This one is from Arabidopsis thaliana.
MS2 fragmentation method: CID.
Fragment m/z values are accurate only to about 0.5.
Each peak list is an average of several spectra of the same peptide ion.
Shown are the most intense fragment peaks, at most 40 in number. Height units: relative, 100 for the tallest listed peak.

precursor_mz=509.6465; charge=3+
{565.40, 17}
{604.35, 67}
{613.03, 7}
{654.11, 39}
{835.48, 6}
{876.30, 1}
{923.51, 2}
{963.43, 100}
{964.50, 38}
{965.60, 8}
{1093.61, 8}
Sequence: [iTRAQ8plex]-SLVTEELK[iTRAQ8plex]
P(correct): 0.85
Calculated monoisotopic mass: 1525.9177 Da | Backbone bonds with an ion: 2 of 7 | Order not fixed by the main ion series: S1-V3, T4-E6, L7-K8
Assignments: 923.51 y5, 604.35 b3, 963.43 b6, 964.50 b6 13C